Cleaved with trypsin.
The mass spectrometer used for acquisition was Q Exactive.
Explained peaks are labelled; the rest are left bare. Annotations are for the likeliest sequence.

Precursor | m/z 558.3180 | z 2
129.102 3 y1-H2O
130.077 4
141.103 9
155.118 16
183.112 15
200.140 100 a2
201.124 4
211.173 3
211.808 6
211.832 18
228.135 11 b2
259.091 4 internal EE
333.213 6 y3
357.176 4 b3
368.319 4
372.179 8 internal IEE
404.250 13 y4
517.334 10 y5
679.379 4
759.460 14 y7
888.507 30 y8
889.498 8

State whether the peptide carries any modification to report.
Modifications to report: none.

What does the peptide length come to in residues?
Number of residues: 10.

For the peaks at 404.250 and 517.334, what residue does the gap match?
A residue mass of 113.084, that of leucine or isoleucine (L/I), matches the observed gap of 113.084.

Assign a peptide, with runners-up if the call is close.
1) NIEEIIASVK, 99%

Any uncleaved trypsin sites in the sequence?
Zero.

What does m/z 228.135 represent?
m/z 228.135: b2, the first 2 residues (NI), charge 1+.

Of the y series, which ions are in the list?
y3, y4, y5, y7 and y8.

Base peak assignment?
m/z 200.140 corresponds to a2, i.e. the first 2 residues (NI), charge 1+, minus CO.